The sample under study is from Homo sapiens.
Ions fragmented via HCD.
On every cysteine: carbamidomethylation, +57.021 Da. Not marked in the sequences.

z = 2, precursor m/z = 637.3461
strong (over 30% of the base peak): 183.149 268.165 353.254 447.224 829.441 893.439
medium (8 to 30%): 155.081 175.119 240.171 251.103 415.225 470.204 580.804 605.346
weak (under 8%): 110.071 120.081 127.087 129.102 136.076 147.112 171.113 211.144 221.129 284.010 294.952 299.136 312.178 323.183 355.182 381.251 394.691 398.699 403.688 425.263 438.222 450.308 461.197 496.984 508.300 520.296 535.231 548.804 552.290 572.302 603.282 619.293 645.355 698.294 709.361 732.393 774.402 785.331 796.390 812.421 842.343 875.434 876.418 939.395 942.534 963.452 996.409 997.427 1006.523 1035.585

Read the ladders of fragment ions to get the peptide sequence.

For the precursor at m/z 637.3461 in charge state 2+, the neutral mass is 1272.678 Da.

y series, C-terminal end first, starting from the mass of water plus a proton (19.018):
y1 175.119: +156.101 = R
y2 312.178: +137.059 = H
y3 425.263: +113.085 = L/I
y4 572.302: +147.039 = M(+15.99)
y5 709.361: +137.059 = H
y6 796.390: +87.029 = S
y7 893.439: +97.049 = P
y8 1006.523: +113.084 = L/I
What remains between the final y ion and the whole peptide (MH+)? 267.16 = an unread stretch

b series (read from the N-terminus; start 1.007, a proton):
b2 171.113: +170.106 = a gap consistent with A + V, or G + L/I
b3 268.165: +97.052 = P
b4 381.251: +113.086 = L/I

These steps get as far as [170.106]PLPSHM[Oxidation]LHR, leaving the gaps open. Each L may be isoleucine.

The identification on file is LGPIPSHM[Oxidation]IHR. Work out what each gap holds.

- LG: calculated 170.106, observed 170.106
Peptide mass: 1272.676 Da (calculated).

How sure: 0.99
Marked peaks: imm(H) 110.071, int(GP-28) 127.087, int(GP) 155.081, b2 171.113, y1 175.119, int(PI-28) 183.149, int(PI) 211.144, a3 240.171, b3 268.165, y2 312.178, y5-64^2 323.183, a4 353.254, y5^2 355.182, b4 381.251, y6^2 398.699, y7-64^2 415.225, y3 425.263, y7-18^2 438.222, y7^2 447.224, y4-64 508.300, y9-64^2 520.296, y10-64^2 548.804, y9^2 552.290, y4 572.302, y10^2 580.804, precursor-64^2 605.346, y5-64 645.355, y5 709.361, y6-64 732.393, y6 796.390, y7-64 829.441, y7-18 875.434, y7-17 876.418, y7 893.439, y8-64 942.534, y8 1006.523
Probable second peptide in the scan: DYGPGSYGGMDR, charge 2, m/z 637.76; its peaks: y5 535.231, y6 698.294, y7 785.331, y8 842.343, y9 939.395